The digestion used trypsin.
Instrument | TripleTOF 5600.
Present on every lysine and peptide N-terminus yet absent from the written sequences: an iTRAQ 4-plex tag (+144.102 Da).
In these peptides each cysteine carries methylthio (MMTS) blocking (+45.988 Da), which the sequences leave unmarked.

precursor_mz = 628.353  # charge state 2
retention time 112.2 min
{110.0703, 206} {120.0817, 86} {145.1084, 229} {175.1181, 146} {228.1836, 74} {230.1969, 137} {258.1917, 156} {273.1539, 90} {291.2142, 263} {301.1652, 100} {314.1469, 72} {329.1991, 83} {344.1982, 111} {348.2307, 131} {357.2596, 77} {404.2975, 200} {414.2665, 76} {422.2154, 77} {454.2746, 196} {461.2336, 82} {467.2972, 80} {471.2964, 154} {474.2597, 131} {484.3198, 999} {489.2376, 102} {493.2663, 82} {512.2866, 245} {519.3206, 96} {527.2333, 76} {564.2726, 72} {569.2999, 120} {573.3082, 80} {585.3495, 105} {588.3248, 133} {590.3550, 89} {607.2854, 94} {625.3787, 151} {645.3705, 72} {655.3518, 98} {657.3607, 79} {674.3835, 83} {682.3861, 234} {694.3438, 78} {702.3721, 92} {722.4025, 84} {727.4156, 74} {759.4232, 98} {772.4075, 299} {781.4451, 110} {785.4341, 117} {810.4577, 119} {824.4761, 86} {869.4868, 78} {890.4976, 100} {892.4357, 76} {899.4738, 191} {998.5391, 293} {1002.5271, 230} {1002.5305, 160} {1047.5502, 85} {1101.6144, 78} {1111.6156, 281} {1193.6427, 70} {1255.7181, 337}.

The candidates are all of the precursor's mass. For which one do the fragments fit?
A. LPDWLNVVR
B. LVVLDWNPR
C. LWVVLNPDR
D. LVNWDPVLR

LVNWDPVLR, option D.

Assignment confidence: 90%
Annotation: 145.1084 is tag ion; 175.1181 is y1; 230.1969 is a1; 258.1917 is b1; 357.2596 is b2; 454.2746 is b3-NH3; 467.2972 is y4-NH3; 471.2964 is b3; 484.3198 is y4; 772.4075 is b5; 785.4341 is y6; 899.4738 is y7; 998.5391 is y8; 1255.7181 is parent